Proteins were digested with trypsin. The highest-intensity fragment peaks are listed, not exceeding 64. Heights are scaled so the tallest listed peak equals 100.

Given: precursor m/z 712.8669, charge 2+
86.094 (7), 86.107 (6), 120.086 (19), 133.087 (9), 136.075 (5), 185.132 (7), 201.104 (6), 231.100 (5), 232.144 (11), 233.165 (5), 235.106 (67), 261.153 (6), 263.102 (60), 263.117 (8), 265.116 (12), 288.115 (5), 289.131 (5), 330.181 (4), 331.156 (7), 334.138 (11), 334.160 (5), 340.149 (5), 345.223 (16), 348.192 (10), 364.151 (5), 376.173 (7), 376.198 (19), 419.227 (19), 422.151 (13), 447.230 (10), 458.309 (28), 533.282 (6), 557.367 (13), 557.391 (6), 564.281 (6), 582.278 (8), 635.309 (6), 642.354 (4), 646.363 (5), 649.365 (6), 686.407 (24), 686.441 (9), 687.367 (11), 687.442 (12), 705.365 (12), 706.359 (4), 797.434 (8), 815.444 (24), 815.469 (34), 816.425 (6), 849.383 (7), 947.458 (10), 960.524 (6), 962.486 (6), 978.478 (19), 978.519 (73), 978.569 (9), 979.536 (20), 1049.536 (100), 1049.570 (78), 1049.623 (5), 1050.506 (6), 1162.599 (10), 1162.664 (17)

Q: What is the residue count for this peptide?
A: A total of 12 residues.

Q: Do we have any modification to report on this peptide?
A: Modified: yes (deamidation on N1).

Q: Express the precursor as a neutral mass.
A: Take the m/z, subtract 1.00728, multiply what remains by 2, and you get 1423.719 Da.

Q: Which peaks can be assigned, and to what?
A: 86.09 immonium L/I, 136.08 immonium Y, 232.14 y(2), 235.11 a(2), 263.10 b(2), 345.22 y(3), 348.19 a(3), 364.15 internal AYE, 419.23 a(4), 447.23 b(4), 458.31 y(4), 557.37 y(5), 646.36 y(11)-H2O^2, 686.41 y(6), 815.47 y(7), 960.52 y(8)-H2O, 978.52 y(8), 1049.57 y(9), 1162.66 y(10)

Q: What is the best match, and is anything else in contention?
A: N(deam)FIAYEEVLLGR
Reliability: good

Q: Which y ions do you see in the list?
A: y2, y3, y4, y5, y6, y7, y8, y9 and y10.

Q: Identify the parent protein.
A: Nickel-dependent hydrogenase large subunit (EGM89_00825, A0AB74KMF6, Helicobacter pylori), residues 280 to 291; the same sequence is also encoded elsewhere (other genes: 9).

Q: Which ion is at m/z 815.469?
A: The peak at m/z 815.469 comes from y(7), that is, the last 7 residues (EEVLLGR), charge 1+.